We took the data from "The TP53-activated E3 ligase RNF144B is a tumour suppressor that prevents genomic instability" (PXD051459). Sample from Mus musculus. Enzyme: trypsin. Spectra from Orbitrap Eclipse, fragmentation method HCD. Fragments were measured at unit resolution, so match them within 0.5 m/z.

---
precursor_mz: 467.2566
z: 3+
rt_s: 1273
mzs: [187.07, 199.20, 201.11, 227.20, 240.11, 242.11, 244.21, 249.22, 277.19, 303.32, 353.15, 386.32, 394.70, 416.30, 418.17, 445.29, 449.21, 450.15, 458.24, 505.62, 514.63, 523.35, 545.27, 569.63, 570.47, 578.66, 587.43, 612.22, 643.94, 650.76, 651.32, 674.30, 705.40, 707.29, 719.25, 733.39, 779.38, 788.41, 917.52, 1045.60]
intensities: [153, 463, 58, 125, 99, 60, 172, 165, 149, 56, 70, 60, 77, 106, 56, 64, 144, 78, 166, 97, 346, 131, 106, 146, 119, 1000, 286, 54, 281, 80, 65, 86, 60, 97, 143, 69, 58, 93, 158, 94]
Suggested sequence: LLQQENEELRK
Conf.: 99%
Runners-up: -
Elemental formula: C59H102N18O21 | Calculated monoisotopic mass: 1398.7467 Da | Error: +0.9 ppm | Share of listed intensity explained: 37% | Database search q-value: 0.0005 | Protein: Tight junction-associated protein 1 (Tjap1, Q9DCD5) | Organism: Mus musculus | Precursor neutral mass: 1398.748 Da | Order not fixed by the main ion series: R10-K11
Peak assignments: 303.32 y2 | 416.30 y3 | 545.27 y4 | 674.30 y5 | 788.41 y6 | 394.70 y6++ | 917.52 y7 | 1045.60 y8 | 523.35 y8++ | 587.43 y9++ | 643.94 y10++ | 227.20 b2 | 242.11 b4++ | 612.22 b5 | 199.20 a2